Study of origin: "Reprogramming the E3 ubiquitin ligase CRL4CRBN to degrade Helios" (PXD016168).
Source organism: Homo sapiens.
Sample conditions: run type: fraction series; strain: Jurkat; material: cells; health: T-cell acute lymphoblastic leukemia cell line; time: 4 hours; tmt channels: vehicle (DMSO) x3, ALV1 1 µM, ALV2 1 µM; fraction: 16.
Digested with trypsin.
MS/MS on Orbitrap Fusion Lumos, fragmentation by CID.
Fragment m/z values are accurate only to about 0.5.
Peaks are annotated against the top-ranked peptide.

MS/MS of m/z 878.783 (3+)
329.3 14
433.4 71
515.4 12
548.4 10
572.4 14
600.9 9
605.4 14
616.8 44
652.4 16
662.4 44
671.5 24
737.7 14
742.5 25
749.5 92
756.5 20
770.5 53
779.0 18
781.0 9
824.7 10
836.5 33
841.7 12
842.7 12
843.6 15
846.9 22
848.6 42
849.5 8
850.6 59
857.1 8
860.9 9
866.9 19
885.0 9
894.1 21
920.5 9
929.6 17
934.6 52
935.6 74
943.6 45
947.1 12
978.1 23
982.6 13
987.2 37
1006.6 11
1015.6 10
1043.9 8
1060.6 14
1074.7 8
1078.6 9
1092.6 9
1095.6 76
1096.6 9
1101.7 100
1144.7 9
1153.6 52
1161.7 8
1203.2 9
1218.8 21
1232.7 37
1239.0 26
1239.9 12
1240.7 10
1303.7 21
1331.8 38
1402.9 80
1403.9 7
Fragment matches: 433.4 y2 | 548.4 y3 | 605.4 y4 | 662.4 y5 | 749.5 y6 | 848.6 y7 | 935.6 y8 | 1095.6 y9 | 1232.7 y10 | 616.8 y10++ | 1303.7 y11 | 652.4 y11++ | 737.7 y13++ | 781.0 y14++ | 824.7 y15++ | 947.1 y18++ | 982.6 y19++ | 1060.6 y21++ | 1153.6 y22++ | 329.3 b1 | 515.4 b2 | 572.4 b3 | 671.5 b4 | 742.5 b5 | 843.6 b6 | 1074.7 b9 | 1161.7 b10 | 1218.8 b11 | 1331.8 b12 | 1402.9 b13 | 770.5 b14++ | 850.6 b15++ | 894.1 b16++ | 943.6 b17++ | 987.2 b18++ | 1015.6 b19++ | 1101.7 b21++ | 1078.6 y9-NH3 | 600.9 b11-H2O++ | 841.7 b15-H2O++ | 885.0 b16-H2O++ | 934.6 b17-H2O++ | 978.1 b18-H2O++ | 1006.6 b19-H2O++ | 1092.6 b21-H2O++ | 1144.7 y22-H2O++ or b10-NH3 | 849.5 y7 isotope | 1096.6 y9 isotope | 1403.9 b13 isotope
Peptide call: [+229.1629]-VWGVATGSSSGLAHC[+57.0215]SVSGGDGK[+229.1629]
Estimated confidence: 0.99
Modifications: a TMT 6/10/11-plex tag on the N-terminus, carbamidomethylation on C15 and a TMT 6/10/11-plex tag on K23 | Matched intensity: 86% | Cleavages seen: 20 of 22 | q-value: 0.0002 | Protein: Trinucleotide repeat-containing gene 6C protein (TNRC6C, Q9HCJ0) | Residues: 261-283 | Protein's organism: Homo sapiens